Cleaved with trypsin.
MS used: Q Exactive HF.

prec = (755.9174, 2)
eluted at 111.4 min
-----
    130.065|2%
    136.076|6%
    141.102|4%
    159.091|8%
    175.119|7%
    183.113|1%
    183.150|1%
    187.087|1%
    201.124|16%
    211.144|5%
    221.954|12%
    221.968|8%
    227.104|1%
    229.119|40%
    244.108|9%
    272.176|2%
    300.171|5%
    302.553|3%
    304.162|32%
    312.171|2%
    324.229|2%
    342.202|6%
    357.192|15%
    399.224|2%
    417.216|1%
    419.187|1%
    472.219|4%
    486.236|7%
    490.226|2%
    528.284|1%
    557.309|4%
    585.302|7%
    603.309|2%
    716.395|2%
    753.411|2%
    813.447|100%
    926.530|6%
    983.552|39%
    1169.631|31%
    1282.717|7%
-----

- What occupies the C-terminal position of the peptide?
  R, that is, arginine.

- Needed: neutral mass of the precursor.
  1509.820 Da, obtained as 2 × (m/z − 1.00728).

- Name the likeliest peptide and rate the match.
  1. VEIWGIPLLADER 99%

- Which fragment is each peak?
  159.091: imm(W), 175.119: y1, 183.150: internal IP-CO, 201.124: a2, 211.144: internal IP, 229.119: b2, 244.108: internal WG, 272.176: internal IW-CO, 300.171: internal IW, 304.162: y2, 324.229: internal IPL, 342.202: b3, 357.192: internal IWG, 419.187: y3, 472.219: y4-H2O, 486.236: internal EIWG, 490.226: y4, 528.284: b4, 557.309: a5, 585.302: b5, 603.309: y5, 716.395: y6, 813.447: y7, 926.530: y8, 983.552: y9, 1169.631: y10, 1282.717: y11

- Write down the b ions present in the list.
  b2, b3, b4 and b5.

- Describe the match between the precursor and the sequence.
  The theoretical m/z is 755.9168, which gives an error of +0.7 ppm.

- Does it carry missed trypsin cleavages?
  It has none.